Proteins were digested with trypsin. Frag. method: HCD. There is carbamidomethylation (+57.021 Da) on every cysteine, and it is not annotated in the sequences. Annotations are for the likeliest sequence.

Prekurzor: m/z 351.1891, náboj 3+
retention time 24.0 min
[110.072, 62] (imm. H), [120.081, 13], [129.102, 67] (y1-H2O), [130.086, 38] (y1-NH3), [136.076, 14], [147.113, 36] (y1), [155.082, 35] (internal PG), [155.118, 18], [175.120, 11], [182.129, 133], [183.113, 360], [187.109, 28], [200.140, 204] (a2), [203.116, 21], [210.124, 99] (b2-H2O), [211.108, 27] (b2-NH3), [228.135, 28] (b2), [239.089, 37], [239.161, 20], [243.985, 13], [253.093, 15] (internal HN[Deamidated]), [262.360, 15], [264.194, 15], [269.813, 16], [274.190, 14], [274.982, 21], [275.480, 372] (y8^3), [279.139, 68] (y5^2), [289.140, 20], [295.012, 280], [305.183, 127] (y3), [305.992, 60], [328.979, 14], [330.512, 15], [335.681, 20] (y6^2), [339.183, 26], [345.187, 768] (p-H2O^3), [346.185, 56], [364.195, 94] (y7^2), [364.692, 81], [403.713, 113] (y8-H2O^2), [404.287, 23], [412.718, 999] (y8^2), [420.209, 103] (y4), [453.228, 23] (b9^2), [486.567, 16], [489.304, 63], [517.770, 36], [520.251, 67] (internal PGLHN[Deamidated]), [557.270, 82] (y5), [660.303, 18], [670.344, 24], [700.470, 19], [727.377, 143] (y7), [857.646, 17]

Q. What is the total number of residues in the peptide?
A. Residue count: 10.

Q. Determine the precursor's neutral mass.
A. 1050.545 Da, calculated as (m/z − 1.00728) × 3.

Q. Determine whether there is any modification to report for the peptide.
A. Yes, this peptide has deamidation on N7.

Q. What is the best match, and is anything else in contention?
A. QVPGLHN[Deamidated]GTK - 0.99